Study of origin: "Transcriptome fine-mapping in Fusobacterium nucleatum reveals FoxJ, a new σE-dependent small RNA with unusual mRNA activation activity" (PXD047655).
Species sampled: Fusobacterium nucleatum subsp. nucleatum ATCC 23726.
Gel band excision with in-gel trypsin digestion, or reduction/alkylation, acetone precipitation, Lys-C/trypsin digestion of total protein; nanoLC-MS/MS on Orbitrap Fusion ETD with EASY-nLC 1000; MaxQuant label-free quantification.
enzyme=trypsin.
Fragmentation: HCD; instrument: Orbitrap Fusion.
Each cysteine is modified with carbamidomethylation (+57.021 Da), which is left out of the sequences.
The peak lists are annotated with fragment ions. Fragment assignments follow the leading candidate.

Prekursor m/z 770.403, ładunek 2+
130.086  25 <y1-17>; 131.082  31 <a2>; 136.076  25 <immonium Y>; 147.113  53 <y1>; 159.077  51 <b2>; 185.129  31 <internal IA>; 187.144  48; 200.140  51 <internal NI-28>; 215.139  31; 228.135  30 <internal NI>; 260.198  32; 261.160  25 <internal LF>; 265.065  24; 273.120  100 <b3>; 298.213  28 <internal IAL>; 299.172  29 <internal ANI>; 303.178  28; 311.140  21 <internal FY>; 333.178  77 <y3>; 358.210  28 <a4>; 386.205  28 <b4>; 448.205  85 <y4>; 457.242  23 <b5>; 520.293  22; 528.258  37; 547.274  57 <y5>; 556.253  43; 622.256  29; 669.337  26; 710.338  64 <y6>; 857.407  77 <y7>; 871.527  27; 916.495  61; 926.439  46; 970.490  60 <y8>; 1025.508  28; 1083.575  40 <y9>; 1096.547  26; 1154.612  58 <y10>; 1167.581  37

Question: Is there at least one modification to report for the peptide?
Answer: The answer is no.

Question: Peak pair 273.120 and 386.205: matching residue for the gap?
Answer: Subtraction gives 113.085, which matches the residue mass of leucine or isoleucine (L/I) (113.084).

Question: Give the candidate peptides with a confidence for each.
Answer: SANIALLFYVDGEK
Confidence: very likely
Next best: none
Probably mixed in: VGDFHIEGAVAALLK/2 at m/z 770.43, with y2 260.198, b5 556.253, b6 669.337, y9 871.527, b9 926.439, b10 1025.508, b11 1096.547, b12 1167.581